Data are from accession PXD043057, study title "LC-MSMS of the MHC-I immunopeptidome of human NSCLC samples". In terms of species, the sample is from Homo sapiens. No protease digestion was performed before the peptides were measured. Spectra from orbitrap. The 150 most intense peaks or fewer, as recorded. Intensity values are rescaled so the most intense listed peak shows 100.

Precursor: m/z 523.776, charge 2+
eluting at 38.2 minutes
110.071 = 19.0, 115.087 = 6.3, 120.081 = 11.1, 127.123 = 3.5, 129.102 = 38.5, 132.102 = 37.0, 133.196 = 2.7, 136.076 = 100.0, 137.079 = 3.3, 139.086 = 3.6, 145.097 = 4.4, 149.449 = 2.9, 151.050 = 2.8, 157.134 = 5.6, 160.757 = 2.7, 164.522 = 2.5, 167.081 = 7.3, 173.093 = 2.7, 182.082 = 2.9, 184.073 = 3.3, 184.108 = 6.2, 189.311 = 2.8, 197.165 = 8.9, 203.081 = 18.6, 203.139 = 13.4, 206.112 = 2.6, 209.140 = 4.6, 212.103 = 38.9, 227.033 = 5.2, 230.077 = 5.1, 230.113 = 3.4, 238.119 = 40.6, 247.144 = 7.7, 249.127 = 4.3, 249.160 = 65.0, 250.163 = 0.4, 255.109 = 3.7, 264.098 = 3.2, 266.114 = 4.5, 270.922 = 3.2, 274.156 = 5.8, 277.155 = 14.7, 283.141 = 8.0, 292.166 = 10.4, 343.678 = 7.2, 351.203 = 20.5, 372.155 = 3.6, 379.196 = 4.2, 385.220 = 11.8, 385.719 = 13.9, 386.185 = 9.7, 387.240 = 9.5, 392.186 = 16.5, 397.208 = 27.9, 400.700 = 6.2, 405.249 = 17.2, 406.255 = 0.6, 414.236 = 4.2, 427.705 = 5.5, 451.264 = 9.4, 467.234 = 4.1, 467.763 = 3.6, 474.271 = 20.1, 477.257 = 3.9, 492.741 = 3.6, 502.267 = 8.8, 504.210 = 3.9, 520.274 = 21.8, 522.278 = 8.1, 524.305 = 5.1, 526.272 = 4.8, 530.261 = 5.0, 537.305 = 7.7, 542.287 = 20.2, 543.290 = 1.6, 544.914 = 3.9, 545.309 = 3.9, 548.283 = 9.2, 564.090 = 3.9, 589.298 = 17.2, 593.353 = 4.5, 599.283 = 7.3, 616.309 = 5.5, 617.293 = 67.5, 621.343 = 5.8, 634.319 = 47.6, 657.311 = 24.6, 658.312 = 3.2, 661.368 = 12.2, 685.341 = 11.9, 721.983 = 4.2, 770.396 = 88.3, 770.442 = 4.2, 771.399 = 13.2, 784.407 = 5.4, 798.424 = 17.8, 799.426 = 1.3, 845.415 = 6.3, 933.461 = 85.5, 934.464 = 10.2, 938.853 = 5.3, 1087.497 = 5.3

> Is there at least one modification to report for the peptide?
Nope.

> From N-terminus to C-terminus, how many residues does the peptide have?
Its length is 8 residues.

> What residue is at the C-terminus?
Residue: methionine (M).

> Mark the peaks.
m/z 136.076: immonium Y
m/z 770.396: y6
m/z 933.461: y7
m/z 249.160: a2
m/z 657.311: y5
m/z 542.287: y4
m/z 110.071: immonium H
m/z 798.424: b6
m/z 277.155: b2
m/z 771.399: y6 13C
m/z 661.368: b5
m/z 385.220: IDR internal
m/z 934.464: y7 13C
m/z 386.185: y3
m/z 548.283: YIDR internal
m/z 522.278: IDRH internal
m/z 249.127: y2
m/z 467.234: y7++
m/z 137.079: immonium Y 13C
m/z 658.312: y5 13C
m/z 543.290: y4 13C
m/z 799.426: b6 13C
m/z 250.163: a2 13C

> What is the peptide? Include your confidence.
IYIDRHVM
Probability: 99%
Apparently also in the isolation window: KYLDNPNAL (2+, m/z 524.28): y1 132.102, y2 203.139, b2 292.166, b3 405.249, y4 414.236, b4 520.274, b5 634.319, b7 845.415